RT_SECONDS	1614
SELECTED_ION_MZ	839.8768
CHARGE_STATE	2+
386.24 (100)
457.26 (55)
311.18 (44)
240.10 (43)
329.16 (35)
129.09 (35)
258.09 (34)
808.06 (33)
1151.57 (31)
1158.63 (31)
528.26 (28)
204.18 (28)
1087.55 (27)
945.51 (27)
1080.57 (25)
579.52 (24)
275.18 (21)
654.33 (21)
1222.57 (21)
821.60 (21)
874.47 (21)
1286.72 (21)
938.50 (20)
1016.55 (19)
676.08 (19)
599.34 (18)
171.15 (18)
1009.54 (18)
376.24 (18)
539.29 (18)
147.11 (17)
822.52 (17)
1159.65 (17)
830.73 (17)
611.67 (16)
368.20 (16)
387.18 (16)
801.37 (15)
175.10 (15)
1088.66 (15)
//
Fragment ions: 147.11 [y1 +K], 204.18 [y2 +G], 275.18 [y3 +A], 376.24 [y4 +T], 539.29 [y5 +Y], 654.33 [y6 +D], 801.37 [y7 +M(+15.99)], 938.50 [y8 +H], 1009.54 [y9 +A], 1080.57 [y10 +A], 1151.57 [y11 +A], 1222.57 [y12 +A], 676.08 [y14^2 +GA], 171.15 [b2 +(+42.01)-AG], 258.09 [b3 +S], 329.16 [b4 +A], 386.24 [b5 +G], 457.26 [b6 +A], 528.26 [b7 +A], 599.34 [b8 +A], 129.09 [y1-H2O], 240.10 [b3-H2O], 311.18 [b4-H2O], 368.20 [b5-H2O], 830.73 [precursor-H2O^2], 387.18 [b5 13C]
Proposed sequence: (+42.01)-AGSAGAAAAAHM(+15.99)DYTAGK
Posterior probability: 0.99
PTMs: acetylation on the N-terminus and oxidation on M12
Elemental formula: C69H107N21O26S
Precursor error: -1.6 ppm
Explained intensity: 71%
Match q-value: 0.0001
Organism: Exaiptasia diaphana
Precursor neutral mass: 1677.739 Da

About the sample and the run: The sample originates from Exaiptasia diaphana. The sample: material: host tissue fraction (symbionts removed). Proteins were cut into peptides with trypsin. Instrument: Orbitrap Fusion Lumos (fragmentation by HCD). Expect fragment mass errors of up to 0.5 m/z.